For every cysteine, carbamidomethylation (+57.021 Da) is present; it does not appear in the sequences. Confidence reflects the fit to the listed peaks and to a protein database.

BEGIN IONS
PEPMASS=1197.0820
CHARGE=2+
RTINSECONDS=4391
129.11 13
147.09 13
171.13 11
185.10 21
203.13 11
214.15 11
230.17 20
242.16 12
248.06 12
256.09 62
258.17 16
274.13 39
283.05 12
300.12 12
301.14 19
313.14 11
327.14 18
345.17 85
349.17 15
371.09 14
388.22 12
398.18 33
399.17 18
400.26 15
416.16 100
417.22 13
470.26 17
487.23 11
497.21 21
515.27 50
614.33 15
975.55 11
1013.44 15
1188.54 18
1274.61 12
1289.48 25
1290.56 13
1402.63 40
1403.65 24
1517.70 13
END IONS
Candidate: none found
Neutral mass: 2392.149 Da

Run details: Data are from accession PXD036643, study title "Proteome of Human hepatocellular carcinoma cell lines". This sample is of Homo sapiens origin. Sample details: run type: fraction series; strain: HCCLM3; material: cultured cells; health: hepatocellular carcinoma; medium: DMEM with 10% fetal bovine serum; extract: whole-cell lysate tryptic peptides, high-pH reversed-phase fractionated; fraction: 5. Digestion enzyme: trypsin. The instrument was Q Exactive HF, and the fragmentation method was HCD. Fragment tolerance: 0.5 m/z.